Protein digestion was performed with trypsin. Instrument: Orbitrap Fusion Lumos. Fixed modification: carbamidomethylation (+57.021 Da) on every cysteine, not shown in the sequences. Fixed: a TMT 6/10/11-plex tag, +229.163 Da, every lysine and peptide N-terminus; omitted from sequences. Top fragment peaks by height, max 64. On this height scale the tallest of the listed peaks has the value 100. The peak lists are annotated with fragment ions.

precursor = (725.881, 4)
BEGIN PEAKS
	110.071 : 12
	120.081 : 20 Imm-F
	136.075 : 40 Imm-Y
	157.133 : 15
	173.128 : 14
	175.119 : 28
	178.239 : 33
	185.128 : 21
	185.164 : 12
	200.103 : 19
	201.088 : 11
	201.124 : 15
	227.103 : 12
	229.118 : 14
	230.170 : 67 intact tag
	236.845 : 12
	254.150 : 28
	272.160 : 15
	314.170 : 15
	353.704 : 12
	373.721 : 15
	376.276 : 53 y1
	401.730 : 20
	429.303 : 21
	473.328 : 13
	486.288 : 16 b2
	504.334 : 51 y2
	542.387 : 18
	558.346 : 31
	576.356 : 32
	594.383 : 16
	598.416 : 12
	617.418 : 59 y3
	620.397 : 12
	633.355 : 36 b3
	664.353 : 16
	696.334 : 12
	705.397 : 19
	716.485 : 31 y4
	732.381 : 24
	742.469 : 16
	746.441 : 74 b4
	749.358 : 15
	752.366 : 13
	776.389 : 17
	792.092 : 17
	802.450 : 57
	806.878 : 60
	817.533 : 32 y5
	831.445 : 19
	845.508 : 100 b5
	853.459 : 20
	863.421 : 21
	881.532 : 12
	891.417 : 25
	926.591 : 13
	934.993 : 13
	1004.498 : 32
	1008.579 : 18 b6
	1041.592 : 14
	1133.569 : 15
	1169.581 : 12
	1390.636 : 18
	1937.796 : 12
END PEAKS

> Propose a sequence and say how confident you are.
QQFLVYCEIDGSGNGWTVLQK
Confidence in the match: 99%

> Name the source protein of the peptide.
Fibrinogen C-terminal domain-containing protein (FGG, A0ABI7YZQ5), residues 213 to 233.

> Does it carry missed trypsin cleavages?
No.

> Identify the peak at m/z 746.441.
It is b4 at m/z 746.441: the first 4 residues (QQFL), charge 1+.